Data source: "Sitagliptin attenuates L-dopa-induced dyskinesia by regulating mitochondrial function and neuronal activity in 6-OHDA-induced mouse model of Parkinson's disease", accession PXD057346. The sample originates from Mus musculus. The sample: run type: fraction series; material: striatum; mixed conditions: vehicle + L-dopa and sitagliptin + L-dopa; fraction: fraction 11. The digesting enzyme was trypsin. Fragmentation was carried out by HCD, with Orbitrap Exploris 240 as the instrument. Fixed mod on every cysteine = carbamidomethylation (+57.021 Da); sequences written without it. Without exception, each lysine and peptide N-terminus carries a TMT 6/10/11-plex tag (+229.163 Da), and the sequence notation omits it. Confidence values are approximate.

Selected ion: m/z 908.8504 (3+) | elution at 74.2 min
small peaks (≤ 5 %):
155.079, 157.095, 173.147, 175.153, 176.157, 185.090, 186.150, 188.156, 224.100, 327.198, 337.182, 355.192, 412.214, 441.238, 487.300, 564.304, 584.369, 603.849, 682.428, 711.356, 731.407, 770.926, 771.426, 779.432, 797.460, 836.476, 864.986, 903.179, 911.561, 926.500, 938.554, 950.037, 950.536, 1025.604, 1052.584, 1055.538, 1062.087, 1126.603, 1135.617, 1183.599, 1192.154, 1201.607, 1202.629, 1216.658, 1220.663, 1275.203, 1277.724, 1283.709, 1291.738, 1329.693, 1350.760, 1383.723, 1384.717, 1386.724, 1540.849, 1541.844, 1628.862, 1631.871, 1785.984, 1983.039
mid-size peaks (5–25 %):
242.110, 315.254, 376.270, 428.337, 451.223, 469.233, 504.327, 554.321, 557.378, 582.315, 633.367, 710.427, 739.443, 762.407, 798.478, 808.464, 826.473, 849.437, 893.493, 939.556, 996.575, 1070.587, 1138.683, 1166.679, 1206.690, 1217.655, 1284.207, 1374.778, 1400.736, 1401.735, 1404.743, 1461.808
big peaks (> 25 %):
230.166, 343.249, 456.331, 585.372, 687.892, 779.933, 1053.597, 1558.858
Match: LLEPGSLGGIPSPAKSEEQK
Estimated confidence: 99%
Modified residues: only the fixed ones | Monoisotopic mass: 2723.5678 Da | Precursor mass error: -14.1 ppm | Matched intensity: 81% | Backbone bonds with an ion: 19 of 19 | Source protein: Mitochondrial import inner membrane translocase subunit Tim22 (Timm22, Q9CQ85) | Protein positions: 41-60 | Neutral mass: 2723.529 Da | Residues the ladder does not order: none
Marked peaks:
376.27: y1
504.33: y2
633.37: y3
762.41: y4
849.44: y5
1206.69: y6
603.85: y6(2+)
1277.72: y7
1374.78: y8
687.89: y8(2+)
1461.81: y9
731.41: y9(2+)
1558.86: y10
779.93: y10(2+)
836.48: y11(2+)
864.99: y12(2+)
1785.98: y13
893.49: y13(2+)
950.04: y14(2+)
1070.59: y17(2+)
343.25: b1
456.33: b2
585.37: b3
682.43: b4
739.44: b5
826.47: b6
939.56: b7
996.58: b8
1053.60: b9
1166.68: b10
1350.76: b12
938.55: b15(2+)
487.30: y2-NH3
1540.85: y10-H2O
1541.84: y10-NH3
770.93: y10-H2O(2+)
771.43: y10-NH3(2+)
1126.60: y18-NH3(2+)
808.46: b6-H2O
315.25: a1
428.34: a2
557.38: a3
798.48: a6
911.56: a7
1025.60: a9
1138.68: a10
903.18: precursor-NH3(3+)
155.08: PG internal
157.10: PS-CO internal
185.09: PS internal
224.10: PGS-H2O internal
242.11: PGS internal
355.19: PGSL internal
412.21: PGSLG internal
469.23: PGSLGG internal
710.43: PSPAK internal
797.46: PSPAKS internal
230.17: whole tag
950.54: y14(2+) isotope